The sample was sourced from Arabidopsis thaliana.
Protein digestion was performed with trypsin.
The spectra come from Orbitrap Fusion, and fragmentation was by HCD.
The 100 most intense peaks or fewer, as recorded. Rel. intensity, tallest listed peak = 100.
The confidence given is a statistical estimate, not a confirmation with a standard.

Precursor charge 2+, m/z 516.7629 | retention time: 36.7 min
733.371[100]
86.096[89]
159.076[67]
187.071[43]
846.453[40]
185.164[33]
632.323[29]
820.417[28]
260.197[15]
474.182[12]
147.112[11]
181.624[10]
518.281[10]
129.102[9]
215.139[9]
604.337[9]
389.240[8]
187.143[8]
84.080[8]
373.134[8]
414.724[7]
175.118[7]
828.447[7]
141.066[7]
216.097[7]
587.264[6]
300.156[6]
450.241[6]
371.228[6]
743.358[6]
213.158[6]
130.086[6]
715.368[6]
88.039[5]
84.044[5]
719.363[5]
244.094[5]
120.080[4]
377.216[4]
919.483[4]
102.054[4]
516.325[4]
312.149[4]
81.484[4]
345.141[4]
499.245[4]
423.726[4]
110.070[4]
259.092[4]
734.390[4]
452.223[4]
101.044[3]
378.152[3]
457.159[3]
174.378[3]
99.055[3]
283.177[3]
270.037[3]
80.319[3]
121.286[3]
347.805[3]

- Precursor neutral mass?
  Mass (neutral) 1031.511 Da, computed as (m/z − 1.00728) × 2.

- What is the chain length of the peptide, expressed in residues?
  9 residues in total.

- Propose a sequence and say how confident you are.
  DALTNEELK (confident)

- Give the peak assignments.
  immonium E-H2O at 84.04, immonium K-NH3 at 84.08, immonium L/I at 86.10, a1 at 88.04, immonium E at 102.05, y1-H2O at 129.10, y1-NH3 at 130.09, y1 at 147.11, a2 at 159.08, b2 at 187.07, LT-CO internal at 187.14, LT internal at 215.14, TN internal at 216.10, NE internal at 244.09, EE internal at 259.09, y2 at 260.20, b3 at 300.16, TNE internal at 345.14, y3-H2O at 371.23, NEE internal at 373.13, y3 at 389.24, y7-H2O^2+ at 414.72, y7^2+ at 423.73, y8-H2O^2+ at 450.24, TNEE internal at 474.18, y5 at 632.32, y6-H2O at 715.37, y6 at 733.37, y7-H2O at 828.45, y7 at 846.45

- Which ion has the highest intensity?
  m/z 733.371 is y6: the last 6 residues (TNEELK), charge 1+.

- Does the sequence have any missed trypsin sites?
  None present.